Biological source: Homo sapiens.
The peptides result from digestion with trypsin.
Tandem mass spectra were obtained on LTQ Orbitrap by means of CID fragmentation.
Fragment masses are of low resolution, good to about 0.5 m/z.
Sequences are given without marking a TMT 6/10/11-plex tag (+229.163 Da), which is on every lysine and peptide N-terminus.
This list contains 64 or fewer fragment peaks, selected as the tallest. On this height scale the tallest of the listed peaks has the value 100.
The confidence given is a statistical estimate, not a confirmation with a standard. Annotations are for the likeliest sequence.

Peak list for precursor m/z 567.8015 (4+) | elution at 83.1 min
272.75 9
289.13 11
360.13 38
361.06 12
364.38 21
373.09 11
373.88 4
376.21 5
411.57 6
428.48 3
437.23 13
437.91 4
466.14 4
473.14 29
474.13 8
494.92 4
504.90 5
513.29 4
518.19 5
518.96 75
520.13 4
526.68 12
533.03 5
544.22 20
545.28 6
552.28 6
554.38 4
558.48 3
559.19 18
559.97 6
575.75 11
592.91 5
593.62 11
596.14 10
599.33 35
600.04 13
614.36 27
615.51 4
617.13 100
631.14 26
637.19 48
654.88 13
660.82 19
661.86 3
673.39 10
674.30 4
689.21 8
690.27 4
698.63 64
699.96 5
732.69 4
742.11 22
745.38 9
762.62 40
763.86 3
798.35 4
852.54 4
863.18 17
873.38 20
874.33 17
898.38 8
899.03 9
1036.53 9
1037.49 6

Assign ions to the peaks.
289.13 -> y2, 360.13 -> y3, 473.14 -> y4, 544.22 -> y5, 272.75 -> y5++, 673.39 -> y6, 617.13 -> y11++, 698.63 -> y12++, 762.62 -> y13++, 513.29 -> b3, 614.36 -> b4, 745.38 -> b5, 873.38 -> b6, 1036.53 -> b7, 518.96 -> b7++, 660.82 -> b10++, 742.11 -> b11++, 798.35 -> b12++, 863.18 -> b13++, 898.38 -> b14++, 559.19 -> y10-H2O++, 361.06 -> y3 isotope, 474.13 -> y4 isotope, 545.28 -> y5 isotope, 615.51 -> b4 isotope, 674.30 -> y6 isotope, 1037.49 -> b7 isotope

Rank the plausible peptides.
LGLTMQYPEGYLEALANR
Match confidence: high, 99%

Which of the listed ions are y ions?
y2, y3, y4, y5, y6, y11, y12 and y13.

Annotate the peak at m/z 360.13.
The peak at m/z 360.13 is assigned to y3, which represents the last 3 residues (ANR), charge 1+.